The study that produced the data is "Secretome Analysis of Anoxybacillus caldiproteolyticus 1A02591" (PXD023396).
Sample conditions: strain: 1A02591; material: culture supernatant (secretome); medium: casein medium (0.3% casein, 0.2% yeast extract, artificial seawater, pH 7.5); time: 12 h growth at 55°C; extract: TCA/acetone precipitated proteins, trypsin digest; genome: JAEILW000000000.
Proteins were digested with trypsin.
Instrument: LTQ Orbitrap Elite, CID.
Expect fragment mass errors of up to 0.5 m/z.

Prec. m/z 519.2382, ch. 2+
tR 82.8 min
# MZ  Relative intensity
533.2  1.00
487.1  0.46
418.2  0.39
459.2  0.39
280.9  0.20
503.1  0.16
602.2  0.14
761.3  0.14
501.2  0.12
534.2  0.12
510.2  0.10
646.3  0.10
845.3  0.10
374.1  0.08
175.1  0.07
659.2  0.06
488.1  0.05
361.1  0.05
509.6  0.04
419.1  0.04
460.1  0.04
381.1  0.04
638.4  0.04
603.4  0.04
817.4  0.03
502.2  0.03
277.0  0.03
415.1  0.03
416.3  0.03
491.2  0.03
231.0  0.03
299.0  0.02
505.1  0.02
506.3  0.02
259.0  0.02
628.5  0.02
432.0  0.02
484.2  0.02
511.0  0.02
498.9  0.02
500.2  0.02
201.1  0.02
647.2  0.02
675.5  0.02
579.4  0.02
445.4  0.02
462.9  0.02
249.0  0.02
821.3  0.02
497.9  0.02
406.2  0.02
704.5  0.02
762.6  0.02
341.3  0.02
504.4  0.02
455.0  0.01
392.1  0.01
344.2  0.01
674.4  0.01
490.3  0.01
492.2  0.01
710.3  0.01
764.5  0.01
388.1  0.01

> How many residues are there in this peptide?
It has 8 residues.

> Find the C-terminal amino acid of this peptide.
The residue is arginine (R).

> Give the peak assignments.
175.1 y1, 259.0 b2-H2O, 277.0 b2, 361.1 y2, 374.1 b3-H2O, 381.1 y6 2+, 418.2 y3, 419.1 y3 M+1, 487.1 b4-H2O, 488.1 b4-H2O M+1, 505.1 b4, 510.2 prec-H2O 2+, 533.2 y4, 534.2 y4 M+1, 602.2 b5-H2O, 646.3 y5, 647.2 y5 M+1, 659.2 b6-H2O, 761.3 y6, 845.3 b7-H2O

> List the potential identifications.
{"EFDIDGWR": 0.99}

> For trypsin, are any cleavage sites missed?
No missed sites.

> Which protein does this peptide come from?
Glycosidase (HNR31_001639, A0A7W0BYE4), residues 319 to 326.

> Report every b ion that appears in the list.
b2 and b4.